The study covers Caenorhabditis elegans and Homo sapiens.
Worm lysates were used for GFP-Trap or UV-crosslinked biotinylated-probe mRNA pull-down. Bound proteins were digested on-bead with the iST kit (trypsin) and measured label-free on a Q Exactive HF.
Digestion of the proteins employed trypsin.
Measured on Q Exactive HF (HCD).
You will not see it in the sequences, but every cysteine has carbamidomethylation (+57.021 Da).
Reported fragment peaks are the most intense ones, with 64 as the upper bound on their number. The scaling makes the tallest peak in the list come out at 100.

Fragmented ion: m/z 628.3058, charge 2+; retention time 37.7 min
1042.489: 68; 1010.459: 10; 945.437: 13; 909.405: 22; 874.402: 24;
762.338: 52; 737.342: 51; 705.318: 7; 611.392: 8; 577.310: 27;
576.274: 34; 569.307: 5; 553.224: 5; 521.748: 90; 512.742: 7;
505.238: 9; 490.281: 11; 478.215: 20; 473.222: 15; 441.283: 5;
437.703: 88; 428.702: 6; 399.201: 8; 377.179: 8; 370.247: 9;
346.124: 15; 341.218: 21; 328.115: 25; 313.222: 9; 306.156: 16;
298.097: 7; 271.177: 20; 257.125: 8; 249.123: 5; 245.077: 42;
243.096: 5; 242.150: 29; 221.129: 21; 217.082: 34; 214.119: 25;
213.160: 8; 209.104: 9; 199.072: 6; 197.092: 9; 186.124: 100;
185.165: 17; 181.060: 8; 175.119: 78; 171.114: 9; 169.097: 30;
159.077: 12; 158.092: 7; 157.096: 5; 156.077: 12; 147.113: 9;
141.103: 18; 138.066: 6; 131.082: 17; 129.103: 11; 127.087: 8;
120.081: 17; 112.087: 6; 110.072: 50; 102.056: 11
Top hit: NVPAHCSPAFR
Chance of being right: 0.99
Modified residues: only the fixed ones
Precursor error: +3.4 ppm
Explained intensity: 57%
Backbone bonds with an ion: 7 of 10
Order not shown by the fragments: N1-V2, P8-F10
Annotated peaks:
ion	m/z
immonium H	110.072
immonium R-NH3	112.087
immonium F	120.081
int PA-CO	141.103
y1-NH3	158.092
int PA	169.097
y1	175.119
a2	186.124
b2-NH3	197.092
int AH	209.104
b2	214.119
int HC	298.097
int PAH	306.156
y7-H2O^2+	428.702
y7^2+	437.703
y8^2+	473.222
y4	490.281
y9-H2O^2+	512.742
y9^2+	521.748
y5	577.310
y6	737.342
y7	874.402
y8	945.437
y9	1042.489
Apparently also in the isolation window: DETFGEAQSDR, 2+, precursor 627.77. Ions: b2 245.077, b3 346.124, y3 377.179, y4 505.238, y5 576.274, y6 705.318, y7 762.338, y8 909.405, y9 1010.459